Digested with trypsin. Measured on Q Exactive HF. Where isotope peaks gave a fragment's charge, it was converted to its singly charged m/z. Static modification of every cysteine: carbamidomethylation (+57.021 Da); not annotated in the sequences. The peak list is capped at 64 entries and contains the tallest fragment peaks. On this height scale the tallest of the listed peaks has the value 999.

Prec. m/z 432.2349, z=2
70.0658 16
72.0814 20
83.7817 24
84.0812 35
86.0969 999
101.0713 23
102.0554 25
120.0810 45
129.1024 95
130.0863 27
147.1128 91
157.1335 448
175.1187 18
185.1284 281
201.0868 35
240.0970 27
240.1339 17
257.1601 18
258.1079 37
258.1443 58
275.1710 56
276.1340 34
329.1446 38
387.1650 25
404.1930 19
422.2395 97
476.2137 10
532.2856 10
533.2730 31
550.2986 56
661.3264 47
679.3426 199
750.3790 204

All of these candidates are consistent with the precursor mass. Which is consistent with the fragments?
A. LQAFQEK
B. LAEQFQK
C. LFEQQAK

B
Matches among the b and y ions: 2 for A, 7 for B and 2 for C.

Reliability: high, 99%
Annotation:
86.0969	imm L/I
157.1335	a2
185.1284	b2
750.3790	y6
679.3426	y5
422.2395	y3
129.1024	y1-H2O
147.1128	y1
258.1443	y2-NH3
275.1710	y2
550.2986	y4
661.3264	y5-H2O
120.0810	imm F
329.1446	int AEQ
258.1079	int EQ
201.0868	int AE
84.0812	imm K-NH3
276.1340	int QF
533.2730	y4-NH3
240.0970	int EQ-H2O
130.0863	y1-NH3
102.0554	imm E
101.0713	imm Q
404.1930	int QFQ
257.1601	y2-H2O
476.2137	int AEQF
532.2856	y4-H2O